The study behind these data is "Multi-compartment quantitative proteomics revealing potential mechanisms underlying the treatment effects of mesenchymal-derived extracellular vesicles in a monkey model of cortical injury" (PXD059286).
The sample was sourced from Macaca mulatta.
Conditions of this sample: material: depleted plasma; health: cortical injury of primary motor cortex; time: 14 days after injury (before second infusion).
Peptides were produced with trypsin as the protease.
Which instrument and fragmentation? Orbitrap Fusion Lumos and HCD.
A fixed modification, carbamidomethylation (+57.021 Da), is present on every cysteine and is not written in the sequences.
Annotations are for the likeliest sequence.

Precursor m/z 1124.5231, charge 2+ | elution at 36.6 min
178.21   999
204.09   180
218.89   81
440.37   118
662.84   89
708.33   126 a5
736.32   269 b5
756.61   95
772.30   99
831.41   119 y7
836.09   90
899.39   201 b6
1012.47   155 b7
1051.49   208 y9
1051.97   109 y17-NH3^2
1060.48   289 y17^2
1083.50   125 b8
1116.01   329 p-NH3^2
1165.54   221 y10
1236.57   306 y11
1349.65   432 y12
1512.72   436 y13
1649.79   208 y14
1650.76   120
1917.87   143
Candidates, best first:
#1 KCYFHYLANGYNENNGRK, 90%
Modifications: only the fixed ones; Molecular formula: C99H142N30O29S; Calculated mass: 2247.0280 Da; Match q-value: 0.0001